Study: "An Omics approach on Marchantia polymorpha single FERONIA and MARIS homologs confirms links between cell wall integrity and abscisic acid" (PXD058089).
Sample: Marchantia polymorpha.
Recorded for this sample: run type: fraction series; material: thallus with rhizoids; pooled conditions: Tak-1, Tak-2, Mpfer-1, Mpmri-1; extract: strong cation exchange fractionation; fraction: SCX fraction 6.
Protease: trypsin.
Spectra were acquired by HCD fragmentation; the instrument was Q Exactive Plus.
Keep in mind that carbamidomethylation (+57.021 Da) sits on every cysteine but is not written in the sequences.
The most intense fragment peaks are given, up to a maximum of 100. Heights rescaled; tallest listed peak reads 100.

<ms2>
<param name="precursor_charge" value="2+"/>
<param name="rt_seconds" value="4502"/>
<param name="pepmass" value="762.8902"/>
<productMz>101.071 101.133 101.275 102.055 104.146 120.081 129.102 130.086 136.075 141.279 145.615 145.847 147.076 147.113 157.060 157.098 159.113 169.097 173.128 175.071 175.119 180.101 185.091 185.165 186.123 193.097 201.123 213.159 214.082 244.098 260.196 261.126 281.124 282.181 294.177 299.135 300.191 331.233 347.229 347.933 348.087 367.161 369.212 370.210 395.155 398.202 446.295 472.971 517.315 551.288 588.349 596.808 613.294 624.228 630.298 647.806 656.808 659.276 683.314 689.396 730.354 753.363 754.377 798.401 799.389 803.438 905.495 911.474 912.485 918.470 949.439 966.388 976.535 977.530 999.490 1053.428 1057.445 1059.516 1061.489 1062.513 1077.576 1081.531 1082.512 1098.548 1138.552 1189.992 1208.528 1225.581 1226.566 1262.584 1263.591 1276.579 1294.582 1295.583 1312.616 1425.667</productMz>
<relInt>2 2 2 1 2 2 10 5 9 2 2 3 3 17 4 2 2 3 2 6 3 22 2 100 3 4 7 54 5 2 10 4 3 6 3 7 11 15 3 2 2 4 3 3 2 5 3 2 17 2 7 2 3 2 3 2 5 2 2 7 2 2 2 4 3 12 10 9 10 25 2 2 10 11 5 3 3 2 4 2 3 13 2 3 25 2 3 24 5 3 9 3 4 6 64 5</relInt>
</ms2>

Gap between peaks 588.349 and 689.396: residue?
The residue matching the gap of 101.047 is threonine (T), residue mass 101.048.

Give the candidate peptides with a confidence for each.
VLSSGYDNTAWALK
Confidence in the match: secure, 99%
Other contenders: none found

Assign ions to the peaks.
mz,ion
147.113,y1
260.196,y2
331.233,y3
517.315,y4
588.349,y5
689.396,y6
803.438,y7
918.470,y8
1081.531,y9
1138.552,y10
1225.581,y11
613.294,y11^2
1312.616,y12
656.808,y12^2
213.159,b2
300.191,b3
129.102,y1-H2O
130.086,y1-NH3
1295.583,y12-NH3
647.806,y12-H2O^2
282.181,b3-H2O
369.212,b4-H2O
185.165,a2
754.377,parent-NH3^2
147.076,internal-SS-CO
157.060,internal-SS-H2O
173.128,internal-LS-CO
175.071,internal-SS
201.123,internal-LS
395.155,internal-SSGY
136.075,imm(Y)